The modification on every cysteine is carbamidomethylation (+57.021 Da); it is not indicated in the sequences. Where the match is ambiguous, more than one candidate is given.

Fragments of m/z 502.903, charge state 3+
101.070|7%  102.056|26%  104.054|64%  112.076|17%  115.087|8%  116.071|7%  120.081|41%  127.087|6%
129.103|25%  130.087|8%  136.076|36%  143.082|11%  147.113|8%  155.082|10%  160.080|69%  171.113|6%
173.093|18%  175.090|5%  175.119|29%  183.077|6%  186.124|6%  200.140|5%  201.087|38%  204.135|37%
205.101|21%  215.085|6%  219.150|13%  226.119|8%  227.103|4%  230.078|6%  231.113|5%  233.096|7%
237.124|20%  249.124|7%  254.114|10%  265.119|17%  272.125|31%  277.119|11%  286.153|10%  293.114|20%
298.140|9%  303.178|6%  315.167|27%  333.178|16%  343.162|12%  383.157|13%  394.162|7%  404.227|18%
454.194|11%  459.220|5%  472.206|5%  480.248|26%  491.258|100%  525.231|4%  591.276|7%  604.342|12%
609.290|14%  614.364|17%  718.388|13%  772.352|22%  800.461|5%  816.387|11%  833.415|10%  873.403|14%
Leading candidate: EAAEAAMDNISTQR, high, 99%
PTMs: none
Elemental formula: C59H99N19O25S
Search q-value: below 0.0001
Measured neutral mass: 1505.687 Da
Fragment assignments:
101.070|7% [immonium Q]  102.056|26% [a1]  104.054|64% [immonium M]  112.076|17% [none]  115.087|8% [int AA-CO]  116.071|7% [none]  120.081|41% [none]  127.087|6% [none]
129.103|25% [none]  130.087|8% [none]  136.076|36% [none]  143.082|11% [int AA]  147.113|8% [none]  155.082|10% [none]  160.080|69% [none]  171.113|6% [none]
173.093|18% [a2]  175.090|5% [none]  175.119|29% [y1]  183.077|6% [b2-H2O]  186.124|6% [none]  200.140|5% [none]  201.087|38% [b2]  204.135|37% [none]
205.101|21% [none]  215.085|6% [none]  219.150|13% [none]  226.119|8% [none]  227.103|4% [none]  230.078|6% [int DN]  231.113|5% [none]  233.096|7% [none]
237.124|20% [none]  249.124|7% [none]  254.114|10% [b3-H2O]  265.119|17% [none]  272.125|31% [b3]  277.119|11% [none]  286.153|10% [y2-NH3]  293.114|20% [none]
298.140|9% [none]  303.178|6% [y2]  315.167|27% [int NIS]  333.178|16% [none]  343.162|12% [int DNI]  383.157|13% [b4-H2O]  394.162|7% [none]  404.227|18% [y3]
454.194|11% [b5-H2O]  459.220|5% [none]  472.206|5% [b5]  480.248|26% [none]  491.258|100% [y4]  525.231|4% [b6-H2O]  591.276|7% [none]  604.342|12% [y5]
609.290|14% [y11-H2O++]  614.364|17% [none]  718.388|13% [y6]  772.352|22% [none]  800.461|5% [none]  816.387|11% [y7-NH3]  833.415|10% [y7]  873.403|14% [none]

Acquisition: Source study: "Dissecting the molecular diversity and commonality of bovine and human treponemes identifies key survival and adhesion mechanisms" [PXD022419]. Conditions of this sample: material: cell pellet. Digestion was done with trypsin. The mass spectrometer used for acquisition was Q Exactive.